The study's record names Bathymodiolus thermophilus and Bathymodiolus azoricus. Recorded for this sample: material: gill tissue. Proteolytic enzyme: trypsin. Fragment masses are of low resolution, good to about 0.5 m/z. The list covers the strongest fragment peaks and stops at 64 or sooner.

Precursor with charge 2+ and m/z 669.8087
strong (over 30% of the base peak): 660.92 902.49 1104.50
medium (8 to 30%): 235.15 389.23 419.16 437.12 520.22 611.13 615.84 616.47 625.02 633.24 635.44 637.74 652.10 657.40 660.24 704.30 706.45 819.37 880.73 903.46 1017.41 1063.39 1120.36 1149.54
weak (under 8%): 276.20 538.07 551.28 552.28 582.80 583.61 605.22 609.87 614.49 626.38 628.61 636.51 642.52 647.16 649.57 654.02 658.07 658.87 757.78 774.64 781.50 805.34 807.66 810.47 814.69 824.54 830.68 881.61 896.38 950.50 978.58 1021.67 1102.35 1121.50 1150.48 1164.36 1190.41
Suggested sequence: SM(+15.99)SDPVADMLTR
How sure: 0.99
Other contenders: nothing close
Mass error: +5.5 ppm | Cleavages seen: 11 of 11 | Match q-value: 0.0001 | Precursor neutral mass: 1337.603 Da | Order not shown by the fragments: none
Fragment ions: [(235.15, "b2"), (276.20, "y2"), (389.23, "y3"), (419.16, "b4-H2O"), (437.12, "b4"), (520.22, "y4"), (605.22, "a6"), (626.38, "y11^2"), (633.24, "b6"), (635.44, "y5"), (636.51, "y5 iso1"), (660.92, "precursor-H2O^2"), (704.30, "b7"), (706.45, "y6"), (805.34, "y7"), (819.37, "b8"), (902.49, "y8"), (903.46, "y8 iso1"), (1017.41, "y9"), (1063.39, "b10"), (1104.50, "y10"), (1164.36, "b11")]